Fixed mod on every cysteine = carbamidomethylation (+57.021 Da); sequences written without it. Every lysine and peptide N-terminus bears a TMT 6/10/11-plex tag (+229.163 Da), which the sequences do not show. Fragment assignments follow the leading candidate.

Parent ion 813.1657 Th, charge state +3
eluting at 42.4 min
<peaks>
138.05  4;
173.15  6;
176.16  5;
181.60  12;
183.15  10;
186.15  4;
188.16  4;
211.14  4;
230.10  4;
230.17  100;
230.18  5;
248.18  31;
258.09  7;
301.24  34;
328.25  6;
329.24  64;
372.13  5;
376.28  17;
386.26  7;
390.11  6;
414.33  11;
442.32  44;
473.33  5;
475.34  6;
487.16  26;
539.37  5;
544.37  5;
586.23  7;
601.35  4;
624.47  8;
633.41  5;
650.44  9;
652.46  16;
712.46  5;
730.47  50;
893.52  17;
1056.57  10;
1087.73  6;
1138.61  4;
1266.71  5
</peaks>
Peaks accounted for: 183.15 (internal IP-CO); 211.14 (internal IP); 230.10 (internal PC-CO); 230.17 (tag ion); 258.09 (internal PC); 301.24 (a1); 329.24 (b1); 372.13 (internal PCN); 376.28 (y1); 390.11 (internal CND); 414.33 (a2); 442.32 (b2); 475.34 (y2); 487.16 (internal PCND); 539.37 (b3); 544.37 (y6^2); 586.23 (internal PCNDV); 624.47 (a4); 633.41 (y4); 650.44 (y8^2); 652.46 (b4); 712.46 (y5-H2O); 730.47 (y5); 893.52 (y12^2); 1087.73 (y6); 1138.61 (b8)
Candidate peptides:
- VIPLPCNDVIKPGTVK | firm
Backbone bonds with an ion: 10 of 15
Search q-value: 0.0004
Protein: DnaJ heat shock protein family (Hsp40) member B5 (Dnajb5, A0A0G2K9H9)
Position in protein: 359-374
Species: Rattus norvegicus
Order taken from the database: P5-D8, V9-I10, G13-T14

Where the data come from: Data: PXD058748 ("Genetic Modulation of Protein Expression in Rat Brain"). The material is from Rattus norvegicus. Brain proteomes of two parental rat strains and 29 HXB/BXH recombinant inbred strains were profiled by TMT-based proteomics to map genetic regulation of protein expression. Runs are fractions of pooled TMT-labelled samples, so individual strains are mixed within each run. The sample: material: whole brain. Enzyme used for proteolysis: trypsin. Run on Orbitrap Fusion, fragmented with HCD.